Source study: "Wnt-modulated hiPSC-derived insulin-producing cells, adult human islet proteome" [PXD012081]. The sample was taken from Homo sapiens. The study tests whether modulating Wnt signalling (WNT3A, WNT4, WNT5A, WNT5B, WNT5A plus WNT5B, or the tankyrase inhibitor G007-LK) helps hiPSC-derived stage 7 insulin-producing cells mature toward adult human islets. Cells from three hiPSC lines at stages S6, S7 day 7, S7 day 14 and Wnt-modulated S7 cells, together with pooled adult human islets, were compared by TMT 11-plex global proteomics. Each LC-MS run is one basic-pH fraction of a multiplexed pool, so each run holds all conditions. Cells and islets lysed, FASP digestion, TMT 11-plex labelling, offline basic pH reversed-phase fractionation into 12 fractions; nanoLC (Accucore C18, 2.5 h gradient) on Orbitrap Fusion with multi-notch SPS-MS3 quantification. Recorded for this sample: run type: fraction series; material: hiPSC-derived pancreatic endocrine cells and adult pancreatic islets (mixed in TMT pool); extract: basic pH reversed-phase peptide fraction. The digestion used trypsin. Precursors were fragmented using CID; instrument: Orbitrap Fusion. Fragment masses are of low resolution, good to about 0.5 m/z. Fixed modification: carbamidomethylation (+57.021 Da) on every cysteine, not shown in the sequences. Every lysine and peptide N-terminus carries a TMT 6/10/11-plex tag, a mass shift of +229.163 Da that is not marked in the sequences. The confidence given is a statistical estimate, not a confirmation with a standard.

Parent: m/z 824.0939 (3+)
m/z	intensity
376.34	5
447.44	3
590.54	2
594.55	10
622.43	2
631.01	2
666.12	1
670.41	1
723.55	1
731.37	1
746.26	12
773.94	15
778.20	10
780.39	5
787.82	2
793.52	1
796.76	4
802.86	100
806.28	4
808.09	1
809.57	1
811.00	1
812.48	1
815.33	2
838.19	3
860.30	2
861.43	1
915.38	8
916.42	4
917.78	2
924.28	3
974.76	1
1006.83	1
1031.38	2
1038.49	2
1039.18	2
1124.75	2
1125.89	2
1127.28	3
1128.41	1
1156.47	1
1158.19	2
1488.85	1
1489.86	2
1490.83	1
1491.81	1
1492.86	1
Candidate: TSM(ox)TEEYRVPDGMVGLIIGR isolated at M+1 [0.35] / another sequence or form [0.65]
Precursor neutral mass: 2469.260 Da (M+1 peak)
Peak annotations: y9 915.38; y11 1127.28; y15²⁺ 838.19; b6 924.28; b12²⁺ 806.28; b11²⁺ or b5-NH3 778.20; y9 M+1 916.42; y11 M+1 1128.41